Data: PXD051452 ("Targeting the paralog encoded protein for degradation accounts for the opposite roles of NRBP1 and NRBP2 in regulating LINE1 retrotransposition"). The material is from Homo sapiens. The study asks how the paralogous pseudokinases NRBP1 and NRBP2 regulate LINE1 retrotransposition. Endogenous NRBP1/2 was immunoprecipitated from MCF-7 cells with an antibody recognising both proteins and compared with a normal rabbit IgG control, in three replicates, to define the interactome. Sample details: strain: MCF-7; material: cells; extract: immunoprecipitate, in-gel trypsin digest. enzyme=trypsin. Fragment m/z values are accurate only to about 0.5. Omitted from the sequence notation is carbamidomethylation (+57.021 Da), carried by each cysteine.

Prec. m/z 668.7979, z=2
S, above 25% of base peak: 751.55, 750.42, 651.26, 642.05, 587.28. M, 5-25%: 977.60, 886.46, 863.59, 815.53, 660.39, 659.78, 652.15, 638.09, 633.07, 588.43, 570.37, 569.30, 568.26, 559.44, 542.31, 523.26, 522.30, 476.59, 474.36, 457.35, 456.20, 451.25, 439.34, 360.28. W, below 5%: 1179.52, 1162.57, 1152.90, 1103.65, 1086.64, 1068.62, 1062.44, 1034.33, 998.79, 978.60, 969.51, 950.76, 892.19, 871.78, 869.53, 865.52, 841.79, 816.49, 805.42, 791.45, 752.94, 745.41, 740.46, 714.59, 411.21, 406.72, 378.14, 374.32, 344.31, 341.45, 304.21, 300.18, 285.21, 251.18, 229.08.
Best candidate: [+42.0106]-EGMNIVEAM[+15.9949]ER (85%)
Modifications: acetylation on the N-terminus and oxidation on M9
Calculated monoisotopic mass: 1335.5799 Da
Precursor error: +1.0 ppm
Matched intensity: 69%
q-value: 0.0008
Protein match: Peptidyl-prolyl cis-trans isomerase A (PPIA, P62937)
Protein's organism: Homo sapiens
Neutral mass: 1335.581 Da
Matched peaks: b2 229.08 | y2 304.21 | b3 360.28 | y3 451.25 | b4-H2O 456.20 | b4-NH3 457.35 | b4 474.36 | y4 522.30 | y4 isotope 523.26 | b5-H2O 569.30 | b5 587.28 | b5 isotope 588.43 | y5 651.26 | y5 isotope 652.15 | precursor-H2O++ 659.78 | y6 750.42 | y6 isotope 751.55 | b7 815.53 | b7 isotope 816.49 | y7 863.59 | b8 886.46 | y8 977.60 | y8 isotope 978.60 | b10 1162.57